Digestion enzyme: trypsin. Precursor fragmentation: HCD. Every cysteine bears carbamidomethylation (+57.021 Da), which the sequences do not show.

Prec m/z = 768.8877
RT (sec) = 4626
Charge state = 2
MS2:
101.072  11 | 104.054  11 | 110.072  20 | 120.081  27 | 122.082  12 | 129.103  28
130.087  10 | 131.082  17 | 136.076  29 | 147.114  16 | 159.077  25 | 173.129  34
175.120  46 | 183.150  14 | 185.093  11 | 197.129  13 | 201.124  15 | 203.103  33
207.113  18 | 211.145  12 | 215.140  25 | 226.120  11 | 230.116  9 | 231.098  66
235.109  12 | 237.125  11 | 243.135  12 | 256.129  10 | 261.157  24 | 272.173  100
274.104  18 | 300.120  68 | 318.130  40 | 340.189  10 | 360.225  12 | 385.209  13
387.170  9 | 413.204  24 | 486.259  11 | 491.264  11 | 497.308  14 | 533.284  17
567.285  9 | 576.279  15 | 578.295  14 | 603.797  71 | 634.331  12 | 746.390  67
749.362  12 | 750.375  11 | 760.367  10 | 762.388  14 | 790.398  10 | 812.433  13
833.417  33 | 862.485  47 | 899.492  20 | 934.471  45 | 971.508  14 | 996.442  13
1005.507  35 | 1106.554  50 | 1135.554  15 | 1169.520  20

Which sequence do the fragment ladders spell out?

Precursor neutral mass is 1535.761 Da (m/z 768.8877, charge state 2+).

The y series goes from the C-terminus, and its starting value is water plus a proton (19.018):
y1 147.114: +128.096 = K
y 261.157: +114.043 = maybe N, or G + G
y 360.225: +99.068 = V
y 491.264: +131.039 = M
y 578.295: +87.031 = S
y 746.390: +168.095 = a gap, perhaps A + P
y 833.417: +87.027 = S
y 934.471: +101.054 = T
y 1005.507: +71.036 = A
y 1106.554: +101.047 = T
Step from the final y ion to the whole peptide (MH+): 430.21 = residues left unassigned

b series | from N-terminus | start H+ (1.007):
b2 231.098: +230.091 = a gap, perhaps E + T, or M + V
b3 318.130: +87.032 = S

From b 318.130, y 1106.554 and the neutral mass: 113.09 = L/I

These singly charged ions give only part of the sequence: <gap 230.091>SLTATS<gap 168.095>SMV<gap 114.043>K. Mass does not tell L from I, so L stands for either.

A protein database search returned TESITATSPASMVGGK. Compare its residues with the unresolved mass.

230.091 Da is TE, whose residues add up to 230.090.
168.095 Da is PA, whose residues add up to 168.090.
114.043 Da is GG, whose residues add up to 114.043.
Peptide mass: 1535.750 Da (calculated).

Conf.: high
Fragment matches: {"immonium M": 104.054, "y1-H2O": 129.103, "y1-NH3": 130.087, "y1": 147.114, "a2": 203.103, "b2": 231.098, "internal SPA": 256.129, "y3": 261.157, "b3-H2O": 300.120, "b3": 318.130, "y4": 360.225, "internal PASM": 387.170, "b4-H2O": 413.204, "y5": 491.264, "y6": 578.295, "y8": 746.390, "parent-NH3²⁺": 760.367, "y9": 833.417, "y10": 934.471, "y11": 1005.507, "y12": 1106.554}